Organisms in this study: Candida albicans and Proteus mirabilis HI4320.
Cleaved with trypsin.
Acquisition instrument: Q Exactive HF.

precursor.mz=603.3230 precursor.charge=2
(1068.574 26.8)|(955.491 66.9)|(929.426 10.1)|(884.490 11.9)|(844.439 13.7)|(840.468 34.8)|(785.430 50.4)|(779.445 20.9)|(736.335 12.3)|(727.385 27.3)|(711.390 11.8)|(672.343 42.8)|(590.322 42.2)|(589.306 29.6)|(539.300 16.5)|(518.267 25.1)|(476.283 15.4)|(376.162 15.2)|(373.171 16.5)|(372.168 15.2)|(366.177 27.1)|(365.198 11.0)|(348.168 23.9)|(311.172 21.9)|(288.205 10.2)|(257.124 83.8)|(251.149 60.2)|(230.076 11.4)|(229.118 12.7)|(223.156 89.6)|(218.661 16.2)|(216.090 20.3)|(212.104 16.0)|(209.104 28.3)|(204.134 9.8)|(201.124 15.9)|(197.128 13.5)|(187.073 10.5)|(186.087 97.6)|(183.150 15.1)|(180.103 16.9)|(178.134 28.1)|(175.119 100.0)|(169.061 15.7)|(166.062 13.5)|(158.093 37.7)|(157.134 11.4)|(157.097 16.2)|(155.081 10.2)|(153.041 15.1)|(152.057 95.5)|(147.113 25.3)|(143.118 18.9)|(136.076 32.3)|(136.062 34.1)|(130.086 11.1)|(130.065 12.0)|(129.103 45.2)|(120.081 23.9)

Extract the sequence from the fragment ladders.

The neutral mass calculated from the precursor m/z 603.3230 and charge 2+ is 1204.631 Da.

Here is the y series, read from the C-terminus and starting from water plus a proton (19.018):
y1 175.119: +156.101 = R
y ion 476.283: +301.164 = a gap (residues unknown)
y ion 590.322: +114.039 = N
y ion 727.385: +137.063 = H
y ion 840.468: +113.083 = L/I
y ion 955.491: +115.023 = D
y ion 1068.574: +113.083 = L/I
From: last y ion; to: whole peptide (MH+); difference: 137.06 = H

b-ion series, N-terminus onward, starting at 1.007 (a proton):
b2 251.149: +250.142 = possibly H + L/I (order not shown)
b3 366.177: +115.028 = D

Reading, N- to C-terminus: HLDLHN[gap 301.164]R (unresolved stretches are given as masses). L = Leu or Ile.

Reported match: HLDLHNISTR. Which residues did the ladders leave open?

301.164 Da is IST, whose residues add up to 301.164.
Its calculated mass is 1204.631 Da, and the precursor gives 1204.631.

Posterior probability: 99%
What each peak is: 158.093 [y1-17]; 175.119 [y1]; 223.156 [a2]; 251.149 [b2]; 348.168 [b3-18]; 366.177 [b3]; 476.283 [y4]; 590.322 [y5]; 727.385 [y6]; 840.468 [y7]; 955.491 [y8]; 1068.574 [y9]